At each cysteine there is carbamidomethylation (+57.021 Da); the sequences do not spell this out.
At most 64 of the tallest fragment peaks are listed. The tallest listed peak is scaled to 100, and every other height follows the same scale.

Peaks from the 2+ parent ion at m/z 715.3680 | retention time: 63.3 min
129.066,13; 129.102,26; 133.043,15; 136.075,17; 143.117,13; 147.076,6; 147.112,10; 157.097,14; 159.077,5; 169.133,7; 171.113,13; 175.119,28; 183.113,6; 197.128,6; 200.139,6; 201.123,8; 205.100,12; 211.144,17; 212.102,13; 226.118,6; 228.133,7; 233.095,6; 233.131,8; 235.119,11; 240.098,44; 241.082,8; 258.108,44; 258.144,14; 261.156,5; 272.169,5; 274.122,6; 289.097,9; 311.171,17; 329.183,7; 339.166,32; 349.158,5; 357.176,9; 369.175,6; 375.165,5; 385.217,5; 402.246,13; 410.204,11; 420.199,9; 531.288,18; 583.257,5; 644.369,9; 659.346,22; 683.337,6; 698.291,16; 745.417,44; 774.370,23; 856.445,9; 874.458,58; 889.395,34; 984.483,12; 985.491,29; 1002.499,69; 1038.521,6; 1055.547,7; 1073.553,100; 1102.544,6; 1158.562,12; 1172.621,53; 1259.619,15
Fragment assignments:
175.119: y1+
402.246: y3+
531.288: y4+
644.369: y5+
745.417: y6+
874.458: y7+
1073.553: y9+
1172.621: y10+
258.108: b2+
357.176: b3+
385.217: y3-NH3+
856.445: y7-H2O+
985.491: y8-NH3+
1055.547: y9-H2O+
240.098: b2-H2O+
241.082: b2-NH3+
339.166: b3-H2O+
410.204: b4-H2O+
329.183: a3+
143.117: internal VA-CO
171.113: internal VA
200.139: internal QV-CO
228.133: internal QV
Peptide call: EQVAQETIENLR, very high
PTMs: none
Calculated mass: 1428.7209 Da
Error: +0.4 ppm
Explained intensity: 53%
Bond coverage: 8 of 11
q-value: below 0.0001
Neutral mass: 1428.721 Da
Order not shown by the fragments: E1-Q2, A4-Q5, N10-L11

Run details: Sample details: organism: Cuerna striata; material: spermatostyles (pooled from several males); extract: SDS-PAGE gel slice, in-gel tryptic digest; fraction: gel slice 2. The protease here was trypsin. Acquisition was done on Orbitrap Fusion Lumos.